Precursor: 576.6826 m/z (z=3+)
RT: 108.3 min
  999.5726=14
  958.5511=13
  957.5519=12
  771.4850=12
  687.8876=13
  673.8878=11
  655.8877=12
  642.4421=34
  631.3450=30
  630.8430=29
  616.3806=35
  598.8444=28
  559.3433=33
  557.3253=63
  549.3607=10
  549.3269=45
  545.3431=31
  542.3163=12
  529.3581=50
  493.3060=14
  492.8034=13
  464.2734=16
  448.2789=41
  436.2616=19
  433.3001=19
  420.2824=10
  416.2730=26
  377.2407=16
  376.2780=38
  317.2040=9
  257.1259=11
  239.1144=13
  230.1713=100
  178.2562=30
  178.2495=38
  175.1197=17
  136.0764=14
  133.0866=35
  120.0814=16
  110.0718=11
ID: [TMT6plex]-SVLLEGGGGLAGSLLR
Probability correct: 99%
Modifications: a TMT 6/10/11-plex tag on the N-terminus; Chemical formula: C73[13C]4H135N20[15N]O23; Protein: Riboflavin biosynthesis protein RibD (Dhaf_2808, B8FXB3); Residues: 290-305; Measured neutral mass: 1727.026 Da; Termini: one end was not made by the enzyme; Order not shown by the fragments: G12-L15
Fragment matches: 175.1197: y1, 230.1713: tag ion, 317.2040: b1, 416.2730: b2, 529.3581: b3, 545.3431: y5, 616.3806: y6, 642.4421: b4, 771.4850: b5, 957.5519: y11, 958.5511: y11 iso1, 999.5726: b9

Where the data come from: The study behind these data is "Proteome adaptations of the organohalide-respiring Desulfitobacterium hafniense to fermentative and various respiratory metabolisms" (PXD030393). The sample material stems from Desulfitobacterium hafniense DCB-2. The sample: strain: DCB-2; material: cells; extract: OFF-Gel peptide fraction; fraction: 07. Protein digestion was performed with trypsin. Instrument: Orbitrap Fusion Lumos (fragmentation by HCD).